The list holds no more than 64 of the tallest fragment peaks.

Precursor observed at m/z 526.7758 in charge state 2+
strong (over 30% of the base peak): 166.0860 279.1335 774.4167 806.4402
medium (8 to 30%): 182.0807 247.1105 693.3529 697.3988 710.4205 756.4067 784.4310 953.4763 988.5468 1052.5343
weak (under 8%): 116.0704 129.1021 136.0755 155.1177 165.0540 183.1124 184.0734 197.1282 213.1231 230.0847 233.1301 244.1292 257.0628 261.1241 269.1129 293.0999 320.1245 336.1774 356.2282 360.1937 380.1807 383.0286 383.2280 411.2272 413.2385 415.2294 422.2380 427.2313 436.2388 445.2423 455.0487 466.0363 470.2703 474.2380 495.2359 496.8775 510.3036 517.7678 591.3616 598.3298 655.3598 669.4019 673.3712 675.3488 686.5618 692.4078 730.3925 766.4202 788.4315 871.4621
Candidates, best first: {"VM[Oxidation]INKATPY": "very high, 99%"}
PTMs: oxidation on M2; Chemical formula: C47H77N11O14S; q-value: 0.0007; Protein: NADH dehydrogenase [ubiquinone] 1 alpha subcomplex subunit 3 (NDUFA3, O95167); Measured neutral mass: 1051.537 Da; Order not fixed by the main ion series: K5-A6
What each peak is: 136.0755 immonium Y | 182.0807 y1 | 183.1124 b2-64 | 247.1105 b2 | 261.1241 y2-18 | 279.1335 y2 | 356.2282 int. INK | 360.1937 b3 | 380.1807 y3 | 415.2294 int. NKAT | 427.2313 b8-18^2 | 436.2388 b8^2 | 474.2380 b4 | 517.7678 parent-18^2 | 655.3598 b6-18 | 673.3712 b6 | 675.3488 y6-18 | 693.3529 y6 | 710.4205 b7-64 | 756.4067 b7-18 | 774.4167 b7 | 788.4315 y7-18 | 806.4402 y7 | 871.4621 b8 | 953.4763 y8

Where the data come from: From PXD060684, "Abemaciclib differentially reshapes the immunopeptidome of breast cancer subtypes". The sample material stems from Homo sapiens. Sample conditions: strain: CAMA-1; material: cell line; health: breast adenocarcinoma (HR+); treatment: abemaciclib. Digestion enzyme: none used. Instrument | LTQ FT.